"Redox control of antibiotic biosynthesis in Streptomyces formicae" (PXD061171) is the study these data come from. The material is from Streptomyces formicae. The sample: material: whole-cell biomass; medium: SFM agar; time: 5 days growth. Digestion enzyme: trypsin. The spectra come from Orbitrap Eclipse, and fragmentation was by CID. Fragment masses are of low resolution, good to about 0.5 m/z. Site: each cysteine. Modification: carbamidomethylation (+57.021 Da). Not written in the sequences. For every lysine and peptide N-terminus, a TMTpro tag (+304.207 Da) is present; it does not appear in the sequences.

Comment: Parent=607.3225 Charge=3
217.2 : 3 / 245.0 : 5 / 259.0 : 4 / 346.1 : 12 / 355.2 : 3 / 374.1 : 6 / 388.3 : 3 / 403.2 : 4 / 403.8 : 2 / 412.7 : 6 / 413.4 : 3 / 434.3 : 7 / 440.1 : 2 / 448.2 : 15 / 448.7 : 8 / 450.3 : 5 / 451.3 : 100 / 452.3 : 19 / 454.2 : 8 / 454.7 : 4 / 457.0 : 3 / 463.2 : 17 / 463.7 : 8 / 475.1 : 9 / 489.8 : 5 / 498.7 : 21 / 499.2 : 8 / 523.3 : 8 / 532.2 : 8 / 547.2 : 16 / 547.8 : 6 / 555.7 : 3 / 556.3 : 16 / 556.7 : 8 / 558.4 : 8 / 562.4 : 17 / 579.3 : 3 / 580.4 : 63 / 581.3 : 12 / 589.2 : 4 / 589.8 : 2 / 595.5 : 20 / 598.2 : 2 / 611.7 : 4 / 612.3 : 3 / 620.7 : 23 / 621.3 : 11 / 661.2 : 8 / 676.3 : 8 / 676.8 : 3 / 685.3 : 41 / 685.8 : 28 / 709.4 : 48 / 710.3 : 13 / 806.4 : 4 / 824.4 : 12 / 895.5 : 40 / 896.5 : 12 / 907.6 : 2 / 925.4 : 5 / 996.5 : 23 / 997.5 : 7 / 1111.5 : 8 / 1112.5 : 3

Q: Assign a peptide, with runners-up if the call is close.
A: FAWWTDEEK (99%)

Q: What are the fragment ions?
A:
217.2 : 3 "?" / 245.0 : 5 "?" / 259.0 : 4 "?" / 346.1 : 12 "?" / 355.2 : 3 "?" / 374.1 : 6 "?" / 388.3 : 3 "?" / 403.2 : 4 "?" / 403.8 : 2 "?" / 412.7 : 6 "y4++" / 413.4 : 3 "?" / 434.3 : 7 "y1-NH3" / 440.1 : 2 "?" / 448.2 : 15 "b4++" / 448.7 : 8 "?" / 450.3 : 5 "?" / 451.3 : 100 "y1" / 452.3 : 19 "?" / 454.2 : 8 "y5-H2O++" / 454.7 : 4 "?" / 457.0 : 3 "?" / 463.2 : 17 "y5++" / 463.7 : 8 "?" / 475.1 : 9 "?" / 489.8 : 5 "b5-H2O++" / 498.7 : 21 "b5++" / 499.2 : 8 "?" / 523.3 : 8 "b2" / 532.2 : 8 "?" / 547.2 : 16 "b6-H2O++ or y6-H2O++" / 547.8 : 6 "?" / 555.7 : 3 "?" / 556.3 : 16 "y6++ or b6++" / 556.7 : 8 "?" / 558.4 : 8 "?" / 562.4 : 17 "y2-H2O" / 579.3 : 3 "?" / 580.4 : 63 "y2" / 581.3 : 12 "y2 M+1" / 589.2 : 4 "?" / 589.8 : 2 "?" / 595.5 : 20 "?" / 598.2 : 2 "?" / 611.7 : 4 "b7-H2O++" / 612.3 : 3 "?" / 620.7 : 23 "b7++" / 621.3 : 11 "?" / 661.2 : 8 "?" / 676.3 : 8 "?" / 676.8 : 3 "?" / 685.3 : 41 "b8++ or y8++" / 685.8 : 28 "?" / 709.4 : 48 "y3 or b3" / 710.3 : 13 "?" / 806.4 : 4 "y4-H2O" / 824.4 : 12 "y4" / 895.5 : 40 "b4" / 896.5 : 12 "b4 M+1" / 907.6 : 2 "?" / 925.4 : 5 "y5" / 996.5 : 23 "b5" / 997.5 : 7 "b5 M+1" / 1111.5 : 8 "?" / 1112.5 : 3 "?"

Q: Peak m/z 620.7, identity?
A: The signal at m/z 620.7 corresponds to b7++, namely the first 7 residues (FAWWTDE), charge 2+.

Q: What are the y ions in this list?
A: y1, y2, y4 and y5.

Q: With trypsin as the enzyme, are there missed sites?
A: No missed cleavages.